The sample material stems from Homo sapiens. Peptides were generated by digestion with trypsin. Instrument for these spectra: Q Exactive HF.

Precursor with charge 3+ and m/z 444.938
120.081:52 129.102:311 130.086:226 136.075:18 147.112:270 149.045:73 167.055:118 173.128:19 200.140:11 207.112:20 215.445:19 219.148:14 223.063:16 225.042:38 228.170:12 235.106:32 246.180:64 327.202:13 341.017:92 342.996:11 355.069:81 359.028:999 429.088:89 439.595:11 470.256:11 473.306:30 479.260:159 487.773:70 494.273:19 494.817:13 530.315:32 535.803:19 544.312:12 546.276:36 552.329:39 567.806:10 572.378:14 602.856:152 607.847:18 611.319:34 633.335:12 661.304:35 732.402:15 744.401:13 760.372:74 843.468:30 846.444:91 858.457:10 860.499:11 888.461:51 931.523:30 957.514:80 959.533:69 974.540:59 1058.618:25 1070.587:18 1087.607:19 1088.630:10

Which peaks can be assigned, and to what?
129.102 = y1-H2O+ | 147.112 = y1+ | 130.086 = y1-NH3+ | 479.260 = b8-NH3++ | 602.856 = y10++ | 957.514 = b8-NH3+ | 487.773 = b8++ | 246.180 = y2+ | 974.540 = b8+ | 120.081 = imm(F) | 552.329 = y9++ | 843.468 = b7-NH3+ | 473.306 = y4+ | 1087.607 = b9+ | 535.803 = b9-NH3++ | 1070.587 = b9-NH3+ | 572.378 = y5+ | 327.202 = int(LVN) | 744.401 = b6-NH3+ | 494.817 = y8++ | 544.312 = b9++ | 228.170 = y2-H2O+ | 860.499 = b7+

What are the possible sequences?
KTDRFLVNLVK, 99%